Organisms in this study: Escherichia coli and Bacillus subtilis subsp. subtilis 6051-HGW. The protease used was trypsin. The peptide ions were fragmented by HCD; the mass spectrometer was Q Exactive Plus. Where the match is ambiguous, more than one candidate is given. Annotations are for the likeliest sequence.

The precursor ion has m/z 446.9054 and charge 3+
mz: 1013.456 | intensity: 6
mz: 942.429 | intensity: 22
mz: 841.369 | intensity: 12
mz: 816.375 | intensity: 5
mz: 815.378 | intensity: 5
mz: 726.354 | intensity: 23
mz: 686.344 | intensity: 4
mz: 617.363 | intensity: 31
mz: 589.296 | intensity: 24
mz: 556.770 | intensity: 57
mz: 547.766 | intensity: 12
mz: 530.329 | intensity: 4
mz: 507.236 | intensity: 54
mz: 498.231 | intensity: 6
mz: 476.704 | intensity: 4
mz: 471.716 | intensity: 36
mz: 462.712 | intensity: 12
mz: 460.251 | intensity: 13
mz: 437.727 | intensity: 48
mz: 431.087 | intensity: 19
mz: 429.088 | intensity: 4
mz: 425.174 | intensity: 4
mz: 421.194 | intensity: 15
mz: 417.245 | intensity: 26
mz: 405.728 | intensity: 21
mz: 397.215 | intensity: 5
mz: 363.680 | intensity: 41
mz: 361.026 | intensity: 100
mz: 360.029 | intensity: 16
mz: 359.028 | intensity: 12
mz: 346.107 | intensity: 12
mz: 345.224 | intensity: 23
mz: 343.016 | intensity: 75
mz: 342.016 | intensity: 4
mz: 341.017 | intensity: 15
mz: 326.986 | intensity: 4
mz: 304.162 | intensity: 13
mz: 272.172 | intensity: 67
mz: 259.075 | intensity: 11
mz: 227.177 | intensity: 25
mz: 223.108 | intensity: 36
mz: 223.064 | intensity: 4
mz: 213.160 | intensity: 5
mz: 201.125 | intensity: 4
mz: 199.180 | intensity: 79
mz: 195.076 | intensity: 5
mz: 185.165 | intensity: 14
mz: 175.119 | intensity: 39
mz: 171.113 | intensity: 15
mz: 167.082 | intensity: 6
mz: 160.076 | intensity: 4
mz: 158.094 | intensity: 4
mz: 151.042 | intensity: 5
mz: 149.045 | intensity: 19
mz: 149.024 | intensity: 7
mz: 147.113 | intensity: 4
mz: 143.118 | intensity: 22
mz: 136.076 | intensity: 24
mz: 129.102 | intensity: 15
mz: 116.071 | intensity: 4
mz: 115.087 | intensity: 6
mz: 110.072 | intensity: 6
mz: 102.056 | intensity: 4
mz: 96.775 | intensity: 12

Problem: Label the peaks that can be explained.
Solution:
175.119: y1 +R
345.224: y3 +VA
460.251: y4 +D
589.296: y5 +E
726.354: y6 +H
363.680: y6^2+
421.194: y7^2+ +D
942.429: y8 +T
471.716: y8^2+
1013.456: y9 +A
507.236: y9^2+
556.770: y10^2+ +V
227.177: b2 +II
158.094: y1-NH3
462.712: y8-H2O^2+
498.231: y9-H2O^2+
547.766: y10-H2O^2+
199.180: a2
143.118: internal VA-CO
171.113: internal VA
185.165: internal IV-CO
213.160: internal IV
425.174: internal ATDH
102.056: imm. E
110.072: imm. H

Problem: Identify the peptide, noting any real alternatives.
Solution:
1. IIVATDHEDVAR, confident

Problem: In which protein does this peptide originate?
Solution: 3-deoxy-manno-octulosonate cytidylyltransferase (kdsB, Q8XDG6, Escherichia coli), residues 45 to 56.

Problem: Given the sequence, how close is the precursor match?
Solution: m/z (calc) = 446.9053; error = +0.3 ppm.

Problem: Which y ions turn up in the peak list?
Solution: y1, y3, y4, y5, y6, y7, y8, y9 and y10.

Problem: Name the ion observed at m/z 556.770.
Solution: m/z 556.770 = y10^2+; the last 10 residues (VATDHEDVAR), charge 2+.